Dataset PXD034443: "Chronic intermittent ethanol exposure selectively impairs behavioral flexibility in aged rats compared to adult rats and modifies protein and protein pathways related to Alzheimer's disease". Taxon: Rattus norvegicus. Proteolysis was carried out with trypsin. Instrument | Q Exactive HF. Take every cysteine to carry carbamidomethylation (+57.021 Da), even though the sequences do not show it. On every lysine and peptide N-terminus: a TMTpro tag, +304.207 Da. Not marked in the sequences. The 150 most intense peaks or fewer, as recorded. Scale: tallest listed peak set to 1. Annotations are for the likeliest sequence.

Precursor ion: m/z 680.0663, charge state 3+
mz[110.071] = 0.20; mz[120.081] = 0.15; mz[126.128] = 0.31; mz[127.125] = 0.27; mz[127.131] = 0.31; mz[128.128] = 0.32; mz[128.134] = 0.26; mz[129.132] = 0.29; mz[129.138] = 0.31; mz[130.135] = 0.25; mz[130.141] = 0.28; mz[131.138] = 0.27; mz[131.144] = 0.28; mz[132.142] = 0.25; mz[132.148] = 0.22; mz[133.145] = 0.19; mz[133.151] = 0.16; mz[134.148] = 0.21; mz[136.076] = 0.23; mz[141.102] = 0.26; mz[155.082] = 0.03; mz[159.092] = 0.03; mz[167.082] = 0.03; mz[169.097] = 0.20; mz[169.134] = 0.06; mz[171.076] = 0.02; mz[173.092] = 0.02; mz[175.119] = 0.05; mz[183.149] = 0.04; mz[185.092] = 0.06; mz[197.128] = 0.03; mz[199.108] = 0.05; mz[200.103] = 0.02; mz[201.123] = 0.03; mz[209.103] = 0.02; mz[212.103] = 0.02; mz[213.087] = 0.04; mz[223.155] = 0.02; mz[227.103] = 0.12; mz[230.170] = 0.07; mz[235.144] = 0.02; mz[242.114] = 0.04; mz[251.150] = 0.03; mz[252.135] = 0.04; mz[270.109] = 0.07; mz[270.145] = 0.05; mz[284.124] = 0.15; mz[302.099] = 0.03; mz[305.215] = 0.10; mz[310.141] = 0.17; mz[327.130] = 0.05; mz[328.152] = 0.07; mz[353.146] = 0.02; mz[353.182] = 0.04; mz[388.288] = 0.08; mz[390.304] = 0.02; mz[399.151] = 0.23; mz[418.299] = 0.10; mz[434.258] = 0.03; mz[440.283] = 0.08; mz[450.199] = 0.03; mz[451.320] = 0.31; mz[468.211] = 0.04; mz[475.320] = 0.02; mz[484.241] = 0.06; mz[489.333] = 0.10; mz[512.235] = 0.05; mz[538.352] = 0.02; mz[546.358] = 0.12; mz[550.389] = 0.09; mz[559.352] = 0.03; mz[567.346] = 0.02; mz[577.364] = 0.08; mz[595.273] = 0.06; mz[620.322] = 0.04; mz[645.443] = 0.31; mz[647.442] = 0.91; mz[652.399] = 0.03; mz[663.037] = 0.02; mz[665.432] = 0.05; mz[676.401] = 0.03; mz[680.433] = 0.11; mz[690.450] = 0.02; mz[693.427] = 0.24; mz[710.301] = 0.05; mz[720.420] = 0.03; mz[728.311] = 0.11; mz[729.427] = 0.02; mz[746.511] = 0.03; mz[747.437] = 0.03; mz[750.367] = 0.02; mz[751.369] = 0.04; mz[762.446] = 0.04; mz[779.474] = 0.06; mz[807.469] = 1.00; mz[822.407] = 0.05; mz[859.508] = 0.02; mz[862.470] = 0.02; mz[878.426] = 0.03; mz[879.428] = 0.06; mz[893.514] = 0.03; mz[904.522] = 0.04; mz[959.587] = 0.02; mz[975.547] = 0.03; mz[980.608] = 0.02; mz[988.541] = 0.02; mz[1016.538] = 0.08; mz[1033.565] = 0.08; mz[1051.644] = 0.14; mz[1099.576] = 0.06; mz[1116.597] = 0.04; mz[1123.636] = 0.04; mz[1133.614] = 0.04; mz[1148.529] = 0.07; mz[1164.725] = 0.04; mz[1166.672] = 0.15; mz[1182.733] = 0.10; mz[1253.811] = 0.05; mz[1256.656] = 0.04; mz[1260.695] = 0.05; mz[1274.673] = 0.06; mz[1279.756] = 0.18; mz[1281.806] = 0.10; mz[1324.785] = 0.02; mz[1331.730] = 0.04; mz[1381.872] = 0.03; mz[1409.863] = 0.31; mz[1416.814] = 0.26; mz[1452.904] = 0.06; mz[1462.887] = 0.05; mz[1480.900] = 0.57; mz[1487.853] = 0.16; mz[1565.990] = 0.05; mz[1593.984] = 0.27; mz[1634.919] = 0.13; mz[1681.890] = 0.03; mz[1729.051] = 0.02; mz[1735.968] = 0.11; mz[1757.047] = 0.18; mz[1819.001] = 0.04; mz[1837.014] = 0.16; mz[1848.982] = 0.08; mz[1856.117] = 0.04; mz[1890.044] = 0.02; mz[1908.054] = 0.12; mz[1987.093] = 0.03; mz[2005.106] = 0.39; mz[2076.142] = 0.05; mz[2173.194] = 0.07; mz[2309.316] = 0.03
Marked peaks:
* 451.320 = y1
* 550.389 = y2
* 647.442 = y3
* 746.511 = y4
* 418.299 = b1
* 489.333 = b2
* 546.358 = b3
* 693.427 = b4
* 807.469 = b5
* 904.522 = b6
* 1033.565 = b7
* 1016.538 = b7-NH3
* 1116.597 = b8-H2O
* 1274.673 = b10-H2O
* 390.304 = a1
* 665.432 = a4
* 779.474 = a5
* 310.141 = int. PET-H2O
* 328.152 = int. PET
* 120.081 = immonium F
* 305.215 = cleaved tag
* 126.128 = reporter
* 127.125 = reporter
* 127.131 = reporter
* 128.128 = reporter
* 128.134 = reporter
* 129.132 = reporter
* 129.138 = reporter
* 130.135 = reporter
* 130.141 = reporter
* 131.138 = reporter
* 131.144 = reporter
* 132.142 = reporter
* 132.148 = reporter
* 133.145 = reporter
* 133.151 = reporter
* 134.148 = reporter
Interpretation: LAGFNPETASVPVK
Probability correct: 99%
Elemental formula: C81[13C]14H154N18[15N]4O26; Precursor mass error: +0.7 ppm; Share of listed intensity explained: 48%; Bond coverage: 11 of 13; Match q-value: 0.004; Protein match: Isoleucine--tRNA ligase, mitochondrial (Iars2, A0A0G2K261); Protein's organism: Rattus norvegicus; Observed mass: 2037.177 Da; Order taken from the database: T8-S10